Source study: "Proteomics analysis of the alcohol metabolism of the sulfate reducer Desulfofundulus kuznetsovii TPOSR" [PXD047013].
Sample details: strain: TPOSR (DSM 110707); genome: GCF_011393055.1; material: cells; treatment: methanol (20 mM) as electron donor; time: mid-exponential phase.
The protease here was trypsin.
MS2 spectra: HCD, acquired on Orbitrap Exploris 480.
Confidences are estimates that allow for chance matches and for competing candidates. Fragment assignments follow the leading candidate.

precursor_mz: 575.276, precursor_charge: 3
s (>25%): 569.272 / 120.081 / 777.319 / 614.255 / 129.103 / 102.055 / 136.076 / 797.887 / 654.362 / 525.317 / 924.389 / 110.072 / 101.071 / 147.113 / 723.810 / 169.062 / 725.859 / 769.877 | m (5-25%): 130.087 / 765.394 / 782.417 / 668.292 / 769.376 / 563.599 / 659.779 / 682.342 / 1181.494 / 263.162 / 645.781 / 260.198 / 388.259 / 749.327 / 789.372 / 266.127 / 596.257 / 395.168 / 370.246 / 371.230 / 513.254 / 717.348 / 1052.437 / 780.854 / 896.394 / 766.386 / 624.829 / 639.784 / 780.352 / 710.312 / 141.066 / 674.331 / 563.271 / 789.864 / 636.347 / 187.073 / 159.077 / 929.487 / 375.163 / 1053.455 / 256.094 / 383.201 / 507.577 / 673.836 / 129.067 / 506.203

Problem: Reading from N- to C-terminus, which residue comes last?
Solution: K, that is, lysine.

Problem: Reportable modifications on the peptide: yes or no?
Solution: No modifications to list.

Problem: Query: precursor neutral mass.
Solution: By the relation M = (m/z − 1.00728) × 3, M is 1722.806 Da.

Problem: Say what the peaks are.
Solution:
y1 +K 147.113
y2 +L 260.198
y3 +Q 388.259
y4 +H 525.317
y4^2 263.162
y5 +E 654.362
y6 +Q 782.417
y7 +F 929.487
y9^2 +RY 624.829
y10^2 +D 682.342
y11^2 +S 725.859
y12^2 +S 769.376
y12^3 513.254
y13^2 +G 797.887
b2 +EG 187.073
y1-18 129.103
y1-17 130.087
y3-18 370.246
y3-17 371.230
y5-18 636.347
y6-17 765.394
y6-17^2 383.201
y10-17^2 673.836
y11-17^2 717.348
y13-17^2 789.372
b2-18 169.062
b3-18 256.094
b6-18 614.255
b7-18 777.319
b8-18 924.389
b10-18 1181.494
b11-18^2 659.779
b12-18^2 723.810
b13-18^2 780.352
a1 102.055
a2 159.077
precursor-18^3 569.272
int HQ 266.127
int QEH 395.168
Imm-Q 101.071
Imm-H 110.072
Imm-F 120.081
Imm-Y 136.076
y12^2 M+1 769.877
b13-18^2 M+1 780.854

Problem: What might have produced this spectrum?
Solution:
1. EGSSDRYFQEHQLK [99%]